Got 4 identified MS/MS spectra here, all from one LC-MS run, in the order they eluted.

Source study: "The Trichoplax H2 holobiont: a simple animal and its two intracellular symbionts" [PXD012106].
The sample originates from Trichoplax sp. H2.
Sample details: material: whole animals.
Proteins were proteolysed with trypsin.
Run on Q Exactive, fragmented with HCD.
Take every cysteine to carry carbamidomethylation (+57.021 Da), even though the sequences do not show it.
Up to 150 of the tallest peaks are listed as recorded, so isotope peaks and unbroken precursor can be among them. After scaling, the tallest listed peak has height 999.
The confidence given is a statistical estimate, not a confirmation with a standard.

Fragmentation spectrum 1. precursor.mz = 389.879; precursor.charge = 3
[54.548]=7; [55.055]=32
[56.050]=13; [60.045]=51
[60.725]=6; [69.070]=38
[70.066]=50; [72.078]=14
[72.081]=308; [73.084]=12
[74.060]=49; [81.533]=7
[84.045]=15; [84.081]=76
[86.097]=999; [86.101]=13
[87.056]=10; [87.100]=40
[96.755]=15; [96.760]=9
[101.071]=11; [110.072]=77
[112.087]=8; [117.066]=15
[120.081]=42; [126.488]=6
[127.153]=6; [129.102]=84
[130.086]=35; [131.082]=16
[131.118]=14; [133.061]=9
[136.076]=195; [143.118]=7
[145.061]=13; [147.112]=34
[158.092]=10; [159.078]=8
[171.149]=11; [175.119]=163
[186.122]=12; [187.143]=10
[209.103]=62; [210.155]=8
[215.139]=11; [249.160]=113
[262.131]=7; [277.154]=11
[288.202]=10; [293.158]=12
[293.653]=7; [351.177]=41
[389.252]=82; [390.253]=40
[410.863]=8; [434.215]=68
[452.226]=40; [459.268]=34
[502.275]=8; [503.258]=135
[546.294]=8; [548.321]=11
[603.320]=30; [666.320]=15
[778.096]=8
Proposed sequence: HAAATLGSGNLR
P(correct): 0.99
Calculated mass: 1166.6156 Da
Fragment assignments: 60.045 immonium S, 74.060 immonium T, 86.097 immonium L/I, 87.056 immonium N, 87.100 immonium L/I iso1, 110.072 immonium H, 112.087 immonium R-NH3, 117.066 GS-CO internal, 145.061 GS internal, 158.092 y1-NH3, 175.119 y1, 187.143 TL-CO internal, 209.103 b2, 215.139 TL internal, 262.131 b3-H2O, 288.202 y2, 293.158 y6-H2O++, 293.653 y6-NH3++, 351.177 b4, 434.215 b5-H2O, 452.226 b5, 459.268 y4, 546.294 y5, 603.320 y6

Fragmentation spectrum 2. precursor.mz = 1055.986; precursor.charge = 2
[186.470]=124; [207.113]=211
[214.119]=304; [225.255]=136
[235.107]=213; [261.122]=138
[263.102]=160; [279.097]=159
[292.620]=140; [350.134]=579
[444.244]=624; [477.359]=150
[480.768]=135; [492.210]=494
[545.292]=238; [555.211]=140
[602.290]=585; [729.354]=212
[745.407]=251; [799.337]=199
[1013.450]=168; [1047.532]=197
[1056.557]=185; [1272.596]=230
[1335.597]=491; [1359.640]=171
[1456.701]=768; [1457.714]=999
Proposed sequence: AAAYDYPSPEWDSITPEAK
P(correct): 0.90
Calculated mass: 2109.9531 Da
Fragment assignments: 214.119 b3, 350.134 AYD internal, 444.244 y4, 492.210 b5, 545.292 y5, 745.407 y7, 1359.640 y12, 1456.701 y13, 1457.714 y13 iso1

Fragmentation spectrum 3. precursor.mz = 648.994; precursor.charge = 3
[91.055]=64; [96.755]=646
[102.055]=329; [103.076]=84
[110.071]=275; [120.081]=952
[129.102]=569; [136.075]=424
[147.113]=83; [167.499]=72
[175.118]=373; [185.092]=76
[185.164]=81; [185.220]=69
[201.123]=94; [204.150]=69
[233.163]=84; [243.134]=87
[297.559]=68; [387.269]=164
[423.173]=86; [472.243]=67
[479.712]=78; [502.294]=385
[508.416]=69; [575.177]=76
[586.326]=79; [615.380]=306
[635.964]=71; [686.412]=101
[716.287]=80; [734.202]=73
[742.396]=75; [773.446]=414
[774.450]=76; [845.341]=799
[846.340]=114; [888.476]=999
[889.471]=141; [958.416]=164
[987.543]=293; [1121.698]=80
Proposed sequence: GHYTEGAELVDSALDVIR
P(correct): 0.99
Calculated mass: 1943.9589 Da
Fragment assignments: 102.055 immonium E, 110.071 immonium H, 136.075 immonium Y, 175.118 y1, 243.134 y4-NH3++, 387.269 y3, 423.173 b8++, 479.712 b9++, 502.294 y4, 615.380 y5, 686.412 y6, 716.287 b7, 773.446 y7, 774.450 y7 iso1, 845.341 b8, 846.340 b8 iso1, 888.476 y8, 958.416 b9, 987.543 y9

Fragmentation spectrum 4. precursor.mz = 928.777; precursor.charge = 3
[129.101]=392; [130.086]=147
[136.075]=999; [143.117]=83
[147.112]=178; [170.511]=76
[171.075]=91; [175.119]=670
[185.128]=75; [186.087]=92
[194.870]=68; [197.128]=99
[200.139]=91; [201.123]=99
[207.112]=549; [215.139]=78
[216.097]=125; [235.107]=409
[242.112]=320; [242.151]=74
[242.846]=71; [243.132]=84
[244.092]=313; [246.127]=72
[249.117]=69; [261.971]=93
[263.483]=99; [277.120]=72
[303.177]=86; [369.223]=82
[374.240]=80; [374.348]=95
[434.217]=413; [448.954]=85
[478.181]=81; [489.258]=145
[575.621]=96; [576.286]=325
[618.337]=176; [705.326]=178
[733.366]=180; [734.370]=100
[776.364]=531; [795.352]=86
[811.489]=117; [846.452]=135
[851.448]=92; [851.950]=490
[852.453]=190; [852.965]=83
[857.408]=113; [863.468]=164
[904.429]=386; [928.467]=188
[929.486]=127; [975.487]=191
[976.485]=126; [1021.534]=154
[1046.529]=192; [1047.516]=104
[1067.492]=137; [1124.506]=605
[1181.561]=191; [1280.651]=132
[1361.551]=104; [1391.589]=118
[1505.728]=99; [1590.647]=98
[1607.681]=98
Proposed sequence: YKDSSYIGEGAYGIVCSAFDNLAGVK
P(correct): 0.90
Calculated mass: 2783.3112 Da
Fragment assignments: 129.101 y1-H2O, 130.086 y1-NH3, 136.075 immonium Y, 147.112 y1, 242.151 LAG internal, 244.092 GEG internal, 374.240 y4, 846.452 y8-NH3, 857.408 b7, 863.468 y8, 1021.534 y10, 1181.561 y11, 1280.651 y12, 1391.589 b13